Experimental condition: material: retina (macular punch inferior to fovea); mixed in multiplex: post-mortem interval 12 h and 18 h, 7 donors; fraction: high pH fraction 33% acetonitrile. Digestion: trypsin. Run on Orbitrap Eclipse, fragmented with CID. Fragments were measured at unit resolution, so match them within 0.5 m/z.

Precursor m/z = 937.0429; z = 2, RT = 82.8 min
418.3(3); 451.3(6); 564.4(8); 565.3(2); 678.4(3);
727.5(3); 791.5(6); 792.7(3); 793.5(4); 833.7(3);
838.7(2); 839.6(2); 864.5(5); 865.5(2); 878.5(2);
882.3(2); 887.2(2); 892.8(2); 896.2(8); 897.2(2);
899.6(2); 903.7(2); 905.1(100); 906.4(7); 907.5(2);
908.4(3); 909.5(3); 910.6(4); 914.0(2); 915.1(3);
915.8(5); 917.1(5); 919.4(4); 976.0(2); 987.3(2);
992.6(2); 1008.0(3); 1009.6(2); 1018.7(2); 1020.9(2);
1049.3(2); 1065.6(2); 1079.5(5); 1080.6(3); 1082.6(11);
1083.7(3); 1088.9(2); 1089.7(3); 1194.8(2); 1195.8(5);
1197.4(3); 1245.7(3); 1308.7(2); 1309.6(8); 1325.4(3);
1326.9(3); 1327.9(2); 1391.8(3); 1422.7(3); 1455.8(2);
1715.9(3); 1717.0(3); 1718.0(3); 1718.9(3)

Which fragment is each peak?
y1	451.3
y2	564.4
y4	793.5
y5	864.5
y7	1082.6
y8	1195.8
y9	1308.7
y10	1455.8
b1	418.3
b2	565.3
b3	678.4
b4	791.5
b5	878.5
b6	1009.6
b7	1080.6
b9	1309.6
b10	1422.7
y7-NH3	1065.6
b4 isotope	792.7
y5 isotope	865.5
y7 isotope	1083.7

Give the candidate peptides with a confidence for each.
[+304.2071]-LM[+15.9949]LISMANDLK[+304.2071] (0.99)